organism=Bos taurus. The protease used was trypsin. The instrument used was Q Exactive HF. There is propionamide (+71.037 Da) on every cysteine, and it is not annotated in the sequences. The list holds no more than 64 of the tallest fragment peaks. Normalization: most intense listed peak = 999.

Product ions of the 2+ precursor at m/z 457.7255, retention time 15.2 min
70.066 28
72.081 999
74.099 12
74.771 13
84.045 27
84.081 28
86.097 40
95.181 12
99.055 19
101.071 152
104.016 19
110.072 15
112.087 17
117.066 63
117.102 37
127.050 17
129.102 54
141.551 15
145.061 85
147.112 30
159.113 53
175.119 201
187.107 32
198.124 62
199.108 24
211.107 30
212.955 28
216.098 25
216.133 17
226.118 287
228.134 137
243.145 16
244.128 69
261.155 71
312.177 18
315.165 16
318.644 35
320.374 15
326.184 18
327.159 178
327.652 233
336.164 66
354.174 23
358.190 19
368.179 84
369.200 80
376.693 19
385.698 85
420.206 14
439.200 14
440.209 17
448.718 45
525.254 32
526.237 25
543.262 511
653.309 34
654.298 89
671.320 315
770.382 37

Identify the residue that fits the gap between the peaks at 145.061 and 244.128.
The gap amounts to 99.067; the matching residue is valine (V) at residue mass 99.068.

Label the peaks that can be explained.
175.119 is y1, 312.177 is y2, 369.200 is y3, 543.262 is y5, 671.320 is y6, 336.164 is y6++, 770.382 is y7, 385.698 is y7++, 145.061 is b2, 244.128 is b3, 439.200 is y4-NH3, 525.254 is y5-H2O, 526.237 is y5-NH3, 653.309 is y6-H2O, 654.298 is y6-NH3, 327.159 is y6-H2O++, 327.652 is y6-NH3++, 376.693 is y7-H2O++, 420.206 is y8-H2O++, 127.050 is b2-H2O, 226.118 is b3-H2O, 354.174 is b4-H2O, 117.066 is a2, 216.133 is a3, 448.718 is parent-H2O++, 159.113 is SV-CO internal, 187.107 is SV internal, 216.098 is QS internal, 228.134 is VQ internal, 315.165 is SVQ internal, 72.081 is V immonium, 84.045 is Q-NH3 immonium, 101.071 is Q immonium, 110.072 is H immonium, 112.087 is R-NH3 immonium

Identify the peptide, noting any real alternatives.
GSVQSSGHR (very strong, 99%)

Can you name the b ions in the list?
b2 and b3.

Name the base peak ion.
For m/z 72.081, the assignment is V immonium: the immonium ion of valine.

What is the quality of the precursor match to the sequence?
The calculated m/z comes out at 457.7256, for an error of -0.2 ppm.

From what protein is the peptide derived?
KRT18 protein (KRT18, A6H7D3), residues 29 to 37.